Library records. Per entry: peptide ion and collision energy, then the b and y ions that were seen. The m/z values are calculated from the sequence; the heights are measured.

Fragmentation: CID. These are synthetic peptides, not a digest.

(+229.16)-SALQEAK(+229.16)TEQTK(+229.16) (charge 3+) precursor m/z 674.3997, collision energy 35
317.202	13	b1
376.276	26	y1
388.239	18	b2
477.323	15	y2
501.323	25	b3
593.863	34	b7^2+
596.869	14	y6^2+
605.382	35	y3
629.382	28	b4
632.387	100	y7^2+
644.387	39	b8^2+
696.909	25	y8^2+
708.909	55	b9^2+
734.425	14	y4
758.425	38	b5
760.938	19	y9^2+
772.938	22	b10^2+
817.480	36	y10^2+
823.462	19	b11^2+
829.462	11	b6
835.472	33	y5
852.998	39	y11^2+
1186.720	1	b7
1192.730	4	y6
1263.767	1	y7
1416.810	4	b9

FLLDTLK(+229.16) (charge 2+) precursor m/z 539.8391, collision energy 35
261.160	34	b2
374.244	16	b3
376.276	100	y1
409.763	7	y5^2+
466.305	4	y6^2+
489.360	80	y2
590.407	61	y3
703.403	54	b6
705.434	48	y4
818.518	55	y5

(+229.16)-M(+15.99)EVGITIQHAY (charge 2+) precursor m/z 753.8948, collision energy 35
390.177	16	y3
501.274	7	y9^2+
506.248	4	b2
518.236	4	y4
605.317	12	b3
627.839	87	b9^2+
631.320	42	y5
662.338	3	b4
663.358	100	b10^2+
732.367	11	y6
775.422	14	b5
876.470	12	b6
902.473	4	y8
989.554	16	b7
1001.541	3	y9
1117.612	51	b8
1130.584	1	y10

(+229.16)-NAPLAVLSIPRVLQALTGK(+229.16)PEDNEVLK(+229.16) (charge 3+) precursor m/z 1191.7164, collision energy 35
344.213	4	b1
376.276	7	y1
415.250	11	b2
473.774	2	y6^2+
489.360	4	y2
512.303	2	b3
586.822	2	y8^2+
588.428	6	y3
625.387	4	b4
681.427	1	b11^2+
696.424	7	b5
717.471	2	y4
730.961	1	b12^2+
765.451	2	y9^2+
787.503	2	b13^2+
793.961	3	y10^2+
795.493	7	b6
831.514	40	y5
844.485	2	y11^2+
851.532	4	b14^2+
887.051	4	b15^2+
901.027	10	y12^2+
908.577	6	b7
936.546	2	y13^2+
943.593	7	b16^2+
946.541	9	y6
994.117	10	b17^2+
995.609	12	b8
1000.575	5	y14^2+
1022.628	4	b18^2+
1057.117	5	y15^2+
1075.583	3	y7
1106.651	7	y16^2+
1108.693	6	b9
1172.636	38	y8
1201.257	11	b19^2+
1205.745	3	b10
1233.228	18	y18^2+
1249.783	2	b20^2+
1289.770	7	y19^2+
1314.304	9	b21^2+
1333.286	10	y20^2+
1361.847	2	b11
1371.818	100	b22^2+
1389.828	18	y21^2+
1428.839	7	b23^2+
1439.363	5	y22^2+
1460.915	3	b12
1474.881	7	y23^2+
1493.360	13	b24^2+
1529.894	5	y9
1531.423	4	y24^2+
1542.895	13	b25^2+
1573.999	3	b13
1579.949	80	y25^2+
1586.915	5	y10
1599.437	8	b26^2+
1615.468	19	y26^2+
1687.963	6	y11
1702.058	4	b14
1773.095	1	b15
1801.047	2	y12
1872.084	2	y13
1886.179	2	b16
1987.227	3	b17

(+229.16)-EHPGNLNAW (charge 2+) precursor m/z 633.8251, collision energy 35
205.097	1	y1
276.134	3	y2
382.698	5	b5^2+
390.177	2	y3
439.240	11	b6^2+
496.272	87	b2
503.261	2	y4
531.780	100	b8^2+
593.324	2	b3
617.304	7	y5
650.346	2	b4
764.389	5	b5
771.378	18	y7
877.473	10	b6
991.516	5	b7
1062.553	2	b8

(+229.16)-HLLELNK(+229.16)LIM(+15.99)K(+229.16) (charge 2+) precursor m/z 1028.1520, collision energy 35
367.229	20	b1
376.276	25	y1
480.313	34	b2
523.311	15	y2
593.397	31	b3
610.894	1	y6^2+
636.395	12	y3
653.916	7	b7^2+
667.436	4	y7^2+
710.458	15	b8^2+
722.440	63	b4
731.957	3	y8^2+
749.479	17	y4
767.000	33	b9^2+
788.499	9	y9^2+
835.524	31	b5
840.518	11	b10^2+
845.041	25	y10^2+
949.567	100	b6
1106.737	13	y5
1220.780	26	y6
1306.825	32	b7
1333.864	32	y7
1419.909	34	b8
1462.907	26	y8
1532.993	64	b9
1575.991	19	y9
1680.028	16	b10
1689.075	12	y10

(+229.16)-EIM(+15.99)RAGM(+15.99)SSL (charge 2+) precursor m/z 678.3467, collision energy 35
219.134	2	y2
306.166	4	y3
359.213	40	b1
369.184	1	y7^2+
423.739	2	b5^2+
442.702	5	y8^2+
452.250	6	b6^2+
453.201	9	y4
472.297	20	b2
499.244	2	y9^2+
510.223	13	y5
525.767	20	b7^2+
569.283	27	b8^2+
581.260	62	y6
612.799	100	b9^2+
619.332	16	b3
737.361	15	y7
775.433	14	b4
846.471	7	b5
884.396	15	y8
903.492	5	b6
997.481	34	y9
1050.527	4	b7
1137.559	14	b8

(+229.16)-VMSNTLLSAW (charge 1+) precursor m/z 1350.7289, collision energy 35
460.279	4	b2
547.311	4	b3
661.354	12	b4
762.402	26	b5
875.486	65	b6
988.570	100	b7
1075.602	65	b8
1146.639	53	b9

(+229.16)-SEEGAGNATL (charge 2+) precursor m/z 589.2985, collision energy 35
233.150	35	y2
304.187	6	y3
418.230	6	y4
446.245	6	b2
475.251	24	y5
546.288	18	y6
575.287	18	b3
603.310	6	y7
703.346	24	b5
760.367	18	b6
874.410	24	b7
945.448	100	b8
1046.495	6	b9

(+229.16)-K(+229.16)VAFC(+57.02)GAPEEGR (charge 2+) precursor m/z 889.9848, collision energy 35
329.661	1	y6^2+
361.183	15	y3
490.226	2	y4
547.240	1	y10^2+
561.331	11	b6^2+
587.428	76	b1
596.849	23	b7^2+
645.376	2	b8^2+
658.315	17	y6
686.497	25	b2
709.897	15	b9^2+
715.337	17	y7
757.534	23	b3
774.418	16	b10^2+
802.929	13	b11^2+
875.368	12	y8
904.602	12	b4
1022.436	19	y9
1064.633	9	b5
1093.473	41	y10
1121.654	19	b6
1192.691	100	b7
1289.744	1	b8
1418.787	20	b9
1547.829	21	b10
1604.851	12	b11

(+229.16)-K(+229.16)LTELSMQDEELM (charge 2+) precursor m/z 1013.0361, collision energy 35
565.863	7	b6^2+
587.428	8	b1
631.383	7	b7^2+
695.412	12	b8^2+
700.512	5	b2
752.926	56	b9^2+
764.313	2	y6
801.560	5	b3
817.447	31	b10^2+
881.969	81	b11^2+
930.602	29	b4
938.511	100	b12^2+
982.386	34	y8
1043.687	14	b5
1130.719	10	b6
1261.759	7	b7
1389.818	5	b8
1504.844	3	b9